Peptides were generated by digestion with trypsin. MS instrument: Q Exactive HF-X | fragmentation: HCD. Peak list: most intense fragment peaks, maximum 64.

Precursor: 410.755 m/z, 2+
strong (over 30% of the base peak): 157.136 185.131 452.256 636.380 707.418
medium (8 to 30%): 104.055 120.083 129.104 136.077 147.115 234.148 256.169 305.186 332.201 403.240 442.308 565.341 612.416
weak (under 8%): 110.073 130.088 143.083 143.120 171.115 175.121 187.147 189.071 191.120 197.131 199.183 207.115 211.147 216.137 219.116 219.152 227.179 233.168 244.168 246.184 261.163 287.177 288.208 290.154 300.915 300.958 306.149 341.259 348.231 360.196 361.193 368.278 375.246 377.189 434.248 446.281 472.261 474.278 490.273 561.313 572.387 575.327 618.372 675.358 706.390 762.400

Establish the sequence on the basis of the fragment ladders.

Neutral mass 819.495 Da (precursor m/z 410.755, 2+).

We read the y series from the C-terminus, starting from water plus a proton (19.018):
y1 147.115: +128.097 = K
y2 234.148: +87.033 = S
y3 305.186: +71.038 = A
y4 452.256: +147.070 = F
y5 565.341: +113.085 = L/I
y6 636.380: +71.039 = A
y7 707.418: +71.038 = A
Gap from the last y ion to MH+: 113.08 = L/I

b series, read from the N-terminus, starting from a proton (1.007):
b2 185.131: +184.124 = a gap, perhaps A + L/I
b3 256.169: +71.038 = A

LAAIFASK, calculated mass 819.485 Da, is the peptide that was matched. Note that the steps do not separate L from I.

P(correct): 99%
Matched peaks:
m/z 120.08: Imm-F
m/z 129.10: y1-H2O
m/z 130.09: y1-NH3
m/z 143.08: internal-AA
m/z 147.12: y1
m/z 157.14: a2
m/z 185.13: b2
m/z 191.12: internal-FA-CO
m/z 216.14: y2-H2O
m/z 219.12: internal-FA
m/z 233.17: internal-IF-CO
m/z 234.15: y2
m/z 256.17: b3
m/z 261.16: internal-IF
m/z 287.18: y3-H2O
m/z 305.19: y3
m/z 306.15: internal-FAS
m/z 332.20: internal-AIF
m/z 403.24: internal-AAIF
m/z 434.25: y4-H2O
m/z 452.26: y4
m/z 565.34: y5
m/z 618.37: y6-H2O
m/z 636.38: y6
m/z 707.42: y7